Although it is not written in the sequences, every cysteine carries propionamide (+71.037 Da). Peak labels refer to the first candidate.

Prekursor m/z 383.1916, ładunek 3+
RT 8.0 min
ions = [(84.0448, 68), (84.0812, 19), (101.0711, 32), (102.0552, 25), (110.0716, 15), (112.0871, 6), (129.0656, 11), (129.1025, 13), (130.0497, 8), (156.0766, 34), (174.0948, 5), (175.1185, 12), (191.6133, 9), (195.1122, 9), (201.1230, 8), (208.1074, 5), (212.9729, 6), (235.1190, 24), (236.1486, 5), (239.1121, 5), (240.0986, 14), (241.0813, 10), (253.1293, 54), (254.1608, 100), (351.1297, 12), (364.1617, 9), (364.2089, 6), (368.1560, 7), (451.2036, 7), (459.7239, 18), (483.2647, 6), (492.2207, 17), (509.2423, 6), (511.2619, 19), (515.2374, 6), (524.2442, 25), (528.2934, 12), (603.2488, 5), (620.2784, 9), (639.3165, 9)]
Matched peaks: 156.0766 -> y1 +H | 253.1293 -> y2 +P | 509.2423 -> y4 +QQ | 254.1608 -> b2 +RP | 191.6133 -> b3(2+) +Q | 511.2619 -> b4 +E | 639.3165 -> b5 +Q | 235.1190 -> y2-H2O | 364.1617 -> y3-NH3 | 492.2207 -> y4-NH3 | 620.2784 -> y5-NH3 | 236.1486 -> b2-H2O | 364.2089 -> b3-H2O | 483.2647 -> a4 | 84.0448 -> imm E-H2O | 101.0711 -> imm Q | 102.0552 -> imm E | 110.0716 -> imm H | 112.0871 -> imm R-NH3
Peptide: RPQEQQQPH
Conf.: secure
Formula: C47H74N18O16
Calculated mass: 1146.5530 Da
Precursor error: -0.0 ppm
Cleavages seen: 6 of 8
From protein: LIM and SH3 domain protein 1 (LASP1, Q3B7M5)
Residues: 153-161
Cleavage: one end was not made by the enzyme
Residues the ladder does not order: R1-P2

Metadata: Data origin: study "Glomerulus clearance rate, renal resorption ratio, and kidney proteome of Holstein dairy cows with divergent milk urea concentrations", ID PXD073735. Taxon: Bos taurus. The sample: strain: German Holstein; material: kidney cortex and medulla; medium: total mixed ration, 15% crude protein. Protease used: trypsin. Analysis was carried out on Q Exactive HF.